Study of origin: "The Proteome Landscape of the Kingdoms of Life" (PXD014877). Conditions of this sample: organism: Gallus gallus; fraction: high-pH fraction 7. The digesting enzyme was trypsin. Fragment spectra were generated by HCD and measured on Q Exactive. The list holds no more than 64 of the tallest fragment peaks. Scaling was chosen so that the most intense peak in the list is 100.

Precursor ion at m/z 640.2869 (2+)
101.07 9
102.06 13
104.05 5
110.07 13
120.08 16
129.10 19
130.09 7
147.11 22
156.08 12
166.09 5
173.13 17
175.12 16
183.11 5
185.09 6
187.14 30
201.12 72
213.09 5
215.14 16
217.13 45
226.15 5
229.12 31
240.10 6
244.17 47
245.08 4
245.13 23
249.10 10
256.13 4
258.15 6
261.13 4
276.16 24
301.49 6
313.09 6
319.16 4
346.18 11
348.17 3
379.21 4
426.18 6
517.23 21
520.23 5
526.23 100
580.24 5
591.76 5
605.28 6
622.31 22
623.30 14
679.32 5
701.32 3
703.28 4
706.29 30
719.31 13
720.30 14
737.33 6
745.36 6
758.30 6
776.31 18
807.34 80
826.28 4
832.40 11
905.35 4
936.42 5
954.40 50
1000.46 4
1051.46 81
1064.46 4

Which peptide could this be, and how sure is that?
VEPFTGEEDEK
Posterior probability: 99%

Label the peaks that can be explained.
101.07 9 ?
102.06 13 imm(E)
104.05 5 ?
110.07 13 ?
120.08 16 imm(F)
129.10 19 y1-H2O
130.09 7 y1-NH3
147.11 22 y1
156.08 12 ?
166.09 5 ?
173.13 17 ?
175.12 16 ?
183.11 5 ?
185.09 6 ?
187.14 30 ?
201.12 72 a2
213.09 5 ?
215.14 16 ?
217.13 45 internal PF-CO
226.15 5 ?
229.12 31 b2
240.10 6 ?
244.17 47 ?
245.08 4 internal ED
245.13 23 internal PF
249.10 10 ?
256.13 4 ?
258.15 6 y2-H2O
261.13 4 ?
276.16 24 y2
301.49 6 ?
313.09 6 ?
319.16 4 ?
346.18 11 internal PFT
348.17 3 ?
379.21 4 ?
426.18 6 ?
517.23 21 y9-H2O^2+
520.23 5 y4
526.23 100 y9^2+
580.24 5 ?
591.76 5 ?
605.28 6 ?
622.31 22 ?
623.30 14 ?
679.32 5 ?
701.32 3 ?
703.28 4 ?
706.29 30 y6
719.31 13 ?
720.30 14 ?
737.33 6 ?
745.36 6 ?
758.30 6 ?
776.31 18 ?
807.34 80 y7
826.28 4 ?
832.40 11 ?
905.35 4 ?
936.42 5 ?
954.40 50 y8
1000.46 4 ?
1051.46 81 y9
1064.46 4 ?

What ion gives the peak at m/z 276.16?
m/z 276.16 = y2; the last 2 residues (EK), charge 1+.

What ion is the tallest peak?
m/z 526.23 is due to y9^2+, that is, the last 9 residues (PFTGEEDEK), charge 2+.

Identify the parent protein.
E3 SUMO-protein ligase RanBP2 (LOC776067, A0A8V0YKW9, Gallus gallus), residues 1835 to 1845.

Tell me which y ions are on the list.
y1, y2, y4, y6, y7, y8 and y9.